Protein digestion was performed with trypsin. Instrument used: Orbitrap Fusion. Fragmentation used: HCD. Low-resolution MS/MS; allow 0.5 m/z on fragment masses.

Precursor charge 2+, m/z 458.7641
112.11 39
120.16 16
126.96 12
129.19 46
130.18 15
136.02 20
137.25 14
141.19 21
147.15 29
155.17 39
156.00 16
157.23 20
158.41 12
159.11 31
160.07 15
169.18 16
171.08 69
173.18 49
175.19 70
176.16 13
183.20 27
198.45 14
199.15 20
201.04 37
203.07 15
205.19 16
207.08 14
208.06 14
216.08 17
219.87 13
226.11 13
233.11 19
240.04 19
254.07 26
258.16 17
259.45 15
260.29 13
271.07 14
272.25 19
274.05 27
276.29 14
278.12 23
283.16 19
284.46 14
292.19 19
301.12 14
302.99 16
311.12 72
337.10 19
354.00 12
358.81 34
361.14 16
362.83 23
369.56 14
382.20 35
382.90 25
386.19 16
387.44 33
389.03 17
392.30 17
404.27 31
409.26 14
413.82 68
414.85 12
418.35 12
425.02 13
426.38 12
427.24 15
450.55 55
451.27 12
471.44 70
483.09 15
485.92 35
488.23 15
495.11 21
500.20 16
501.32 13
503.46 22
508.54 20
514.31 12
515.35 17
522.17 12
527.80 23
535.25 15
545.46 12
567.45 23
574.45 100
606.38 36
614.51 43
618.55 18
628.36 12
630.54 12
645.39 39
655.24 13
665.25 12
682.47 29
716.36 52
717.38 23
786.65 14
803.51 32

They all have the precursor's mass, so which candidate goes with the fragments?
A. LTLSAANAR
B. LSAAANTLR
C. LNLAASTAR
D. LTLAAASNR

The answer is B. Matched b and y ions per candidate: 5 for A, 12 for B, 3 for C and 4 for D.

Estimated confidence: high, 99%
Fragment matches:
173.18,a2+
175.19,y1+
183.20,b2-H2O+
201.04,b2+
254.07,b3-H2O+
272.25,b3+
358.81,y7++
503.46,y4+
574.45,y5+
645.39,y6+
716.36,y7+
717.38,y7+ isotope
803.51,y8+